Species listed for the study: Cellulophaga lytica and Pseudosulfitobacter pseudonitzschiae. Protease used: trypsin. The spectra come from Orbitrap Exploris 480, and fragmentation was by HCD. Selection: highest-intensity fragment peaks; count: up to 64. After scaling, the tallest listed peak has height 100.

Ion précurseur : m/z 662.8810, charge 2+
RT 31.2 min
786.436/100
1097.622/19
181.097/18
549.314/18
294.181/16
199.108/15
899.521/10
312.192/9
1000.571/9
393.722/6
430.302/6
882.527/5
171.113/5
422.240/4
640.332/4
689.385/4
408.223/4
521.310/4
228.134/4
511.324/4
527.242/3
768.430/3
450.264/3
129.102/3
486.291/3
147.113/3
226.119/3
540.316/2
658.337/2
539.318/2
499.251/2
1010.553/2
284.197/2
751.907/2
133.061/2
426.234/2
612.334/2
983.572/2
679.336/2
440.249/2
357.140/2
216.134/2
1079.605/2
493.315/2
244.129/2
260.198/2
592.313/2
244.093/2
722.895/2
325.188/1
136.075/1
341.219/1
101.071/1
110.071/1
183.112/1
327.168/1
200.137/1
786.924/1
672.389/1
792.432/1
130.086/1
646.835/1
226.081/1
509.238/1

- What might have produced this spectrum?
  AGVPTIPGSDGLLK
Chance of being right: 99%

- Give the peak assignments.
  * 786.436 = y8
* 1097.622 = y11
* 181.097 = int(PT-H2O)
* 549.314 = y11^2+
* 294.181 = int(PTI-H2O)
* 199.108 = int(PT)
* 899.521 = y9
* 312.192 = int(PTI)
* 1000.571 = y10
* 393.722 = y8^2+
* 430.302 = y4
* 171.113 = int(GL)
* 689.385 = y7
* 408.223 = b5-H2O
* 521.310 = b6-H2O
* 228.134 = b3
* 511.324 = a6
* 768.430 = y8-H2O
* 450.264 = y9^2+
* 129.102 = y1-H2O
* 147.113 = y1
* 539.318 = b6
* 284.197 = int(GLL)
* 426.234 = b5
* 357.140 = int(PGSD)
* 1079.605 = y11-H2O
* 260.198 = y2
* 325.188 = b4
* 101.071 = a2
* 200.137 = a3
* 130.086 = y1-NH3
Likely co-fragmented peptide: GSVVTPISVPEIK, 2+, precursor 663.39. Ions: b3 244.129, y4 486.291, y6 672.389, y8 882.527, y9 983.572